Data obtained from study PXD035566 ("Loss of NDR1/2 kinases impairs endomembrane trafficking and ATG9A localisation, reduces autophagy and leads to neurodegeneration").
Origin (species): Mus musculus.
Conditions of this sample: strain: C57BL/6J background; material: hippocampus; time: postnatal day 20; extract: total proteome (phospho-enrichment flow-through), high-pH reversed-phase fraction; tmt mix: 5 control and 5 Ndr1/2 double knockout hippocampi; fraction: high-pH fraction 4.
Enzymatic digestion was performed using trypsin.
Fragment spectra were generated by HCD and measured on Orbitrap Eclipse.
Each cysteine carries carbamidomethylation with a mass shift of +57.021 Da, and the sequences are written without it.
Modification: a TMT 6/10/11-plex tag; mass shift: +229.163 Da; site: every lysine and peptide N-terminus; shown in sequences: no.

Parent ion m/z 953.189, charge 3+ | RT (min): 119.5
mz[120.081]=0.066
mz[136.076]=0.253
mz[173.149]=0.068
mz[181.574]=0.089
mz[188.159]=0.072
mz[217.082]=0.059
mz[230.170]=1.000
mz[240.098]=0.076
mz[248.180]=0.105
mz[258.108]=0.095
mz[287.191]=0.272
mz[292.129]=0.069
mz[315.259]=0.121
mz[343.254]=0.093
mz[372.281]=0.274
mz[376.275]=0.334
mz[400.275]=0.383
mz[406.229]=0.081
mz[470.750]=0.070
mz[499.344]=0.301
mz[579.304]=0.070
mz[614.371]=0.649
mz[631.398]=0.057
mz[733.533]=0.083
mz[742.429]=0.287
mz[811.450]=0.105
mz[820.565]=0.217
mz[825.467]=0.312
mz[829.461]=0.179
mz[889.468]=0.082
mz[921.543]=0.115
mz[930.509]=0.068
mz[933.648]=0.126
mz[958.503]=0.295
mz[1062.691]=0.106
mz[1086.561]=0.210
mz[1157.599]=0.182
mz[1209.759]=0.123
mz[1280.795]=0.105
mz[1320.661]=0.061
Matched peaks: 120.081 is immonium F, 136.076 is immonium Y, 217.082 is int. SQ[Deamidated], 230.170 is whole tag, 258.108 is int. Q[Deamidated]Q, 287.191 is b1, 292.129 is int. YQ, 372.281 is a2, 376.275 is y1, 400.275 is b2, 499.344 is b3, 614.371 is b4, 733.533 is y2, 742.429 is b5, 811.450 is b6-H2O, 820.565 is y3, 829.461 is b6, 930.509 is a7, 933.648 is y4, 958.503 is b7, 1062.691 is y5, 1086.561 is b8, 1157.599 is b9, 1209.759 is y6, 1280.795 is y7, 1320.661 is b10
Ranking:
- GIVDQSQ[Deamidated]QAYQEAFEISKK	fairly high, 95%
Chemical formula: C119[13C]12H208N27[15N]3O40
Calculated mass: 2856.5478 Da
Explained intensity: 81%
Bond coverage: 17 of 18
Taxon: Mus musculus
Order not shown by the fragments: Q11-E12